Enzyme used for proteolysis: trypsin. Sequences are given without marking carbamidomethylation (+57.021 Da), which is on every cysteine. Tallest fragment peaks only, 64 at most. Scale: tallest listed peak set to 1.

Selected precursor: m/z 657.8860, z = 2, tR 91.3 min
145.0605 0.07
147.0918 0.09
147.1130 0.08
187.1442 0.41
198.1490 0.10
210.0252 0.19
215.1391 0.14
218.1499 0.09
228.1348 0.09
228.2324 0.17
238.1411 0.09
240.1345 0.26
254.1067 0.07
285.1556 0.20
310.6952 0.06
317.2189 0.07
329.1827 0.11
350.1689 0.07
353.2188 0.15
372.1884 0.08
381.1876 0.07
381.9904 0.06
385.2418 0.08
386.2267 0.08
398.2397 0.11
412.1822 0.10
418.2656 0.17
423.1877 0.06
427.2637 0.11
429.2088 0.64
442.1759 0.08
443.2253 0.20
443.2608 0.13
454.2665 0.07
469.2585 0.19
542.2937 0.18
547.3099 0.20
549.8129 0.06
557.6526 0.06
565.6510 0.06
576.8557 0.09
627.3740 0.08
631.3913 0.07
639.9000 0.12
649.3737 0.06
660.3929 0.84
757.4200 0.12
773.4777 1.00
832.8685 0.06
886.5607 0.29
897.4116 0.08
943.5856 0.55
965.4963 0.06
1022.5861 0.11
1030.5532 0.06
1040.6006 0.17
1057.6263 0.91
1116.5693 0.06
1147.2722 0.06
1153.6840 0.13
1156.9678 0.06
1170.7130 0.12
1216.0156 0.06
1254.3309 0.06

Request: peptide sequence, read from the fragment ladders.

The precursor at m/z 657.8860 with charge 2+ has a neutral mass of 1313.757 Da.

From a start of water plus a proton (19.018), the y ions read from the C-terminal end:
y1 147.1130: +128.0952 = K
y2 218.1499: +71.0369 = A
y3 317.2189: +99.0690 = V
y4 418.2656: +101.0467 = T
y5 547.3099: +129.0443 = E
y6 660.3929: +113.0830 = L/I
y7 773.4777: +113.0848 = L/I
y8 886.5607: +113.0830 = L/I
y9 943.5856: +57.0249 = G
y10 1057.6263: +114.0407 = N
y11 1170.7130: +113.0867 = L/I
From the last y ion up to MH+: 144.05 = a gap that may be G + S (this step gives no order)

Take a proton (1.007) as the start and read the b series from the N-terminus:
b ion 145.0605: +144.0532 = a gap that may be G + S (this step gives no order)
b ion 372.1884: +227.1279 = a gap that may be A + R, or L/I + N, or Q + V (this step gives no order)
b ion 429.2088: +57.0204 = G
b ion 542.2937: +113.0849 = L/I

The steps fix [144.0532 Da]LNGLLLETVAK, where a mass stands for residues that they leave open. L is written for L/I.

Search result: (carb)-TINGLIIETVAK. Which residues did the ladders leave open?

- (carb)-T: calculated 144.053, observed 144.0532
The peptide's calculated mass is 1313.755 Da.

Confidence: 90%
Peaks accounted for:
y1: 147.1130
y2: 218.1499
y3: 317.2189
y4: 418.2656
y5: 547.3099
y6: 660.3929
y7: 773.4777
y8: 886.5607
y9: 943.5856
y10: 1057.6263
y11: 1170.7130
b1: 145.0605
b3: 372.1884
b4: 429.2088
b5: 542.2937
y10-NH3: 1040.6006
y11-NH3: 1153.6840
y11-H2O^2+: 576.8557
b2-H2O: 240.1345
b4-NH3: 412.1822
parent-NH3^2+: 649.3737
internal-IN: 228.1348
internal-ING: 285.1556
internal-INGL: 398.2397